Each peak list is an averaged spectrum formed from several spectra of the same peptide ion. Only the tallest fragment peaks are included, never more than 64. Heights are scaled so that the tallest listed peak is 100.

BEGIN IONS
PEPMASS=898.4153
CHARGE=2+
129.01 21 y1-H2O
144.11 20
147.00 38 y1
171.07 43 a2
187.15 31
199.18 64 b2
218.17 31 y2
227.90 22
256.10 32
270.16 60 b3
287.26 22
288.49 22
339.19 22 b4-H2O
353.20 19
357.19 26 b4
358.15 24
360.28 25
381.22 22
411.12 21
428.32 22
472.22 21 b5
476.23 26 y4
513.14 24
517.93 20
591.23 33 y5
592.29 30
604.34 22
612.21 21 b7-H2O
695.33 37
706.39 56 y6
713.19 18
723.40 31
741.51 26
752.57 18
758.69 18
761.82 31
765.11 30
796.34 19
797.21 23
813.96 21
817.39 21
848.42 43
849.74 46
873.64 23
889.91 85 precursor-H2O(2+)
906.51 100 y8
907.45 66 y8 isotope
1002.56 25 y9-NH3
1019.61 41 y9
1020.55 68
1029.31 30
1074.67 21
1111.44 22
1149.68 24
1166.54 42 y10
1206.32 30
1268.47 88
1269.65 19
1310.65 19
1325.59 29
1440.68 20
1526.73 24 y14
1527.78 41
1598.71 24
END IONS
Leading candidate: TPASDGTFISIDDEEAK
Chance of being right: 99%
Modifications: none
Elemental formula: C76H118N18O32
Calculated monoisotopic mass: 1794.8160 Da
Protein: NADH-quinone oxidoreductase subunit G (nuoG, P33602)
Protein positions: 69-85
Protein's organism: Escherichia coli

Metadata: The specimen is from Escherichia coli. Precursor fragmentation: HCD. Expect fragment mass errors of up to 0.5 m/z.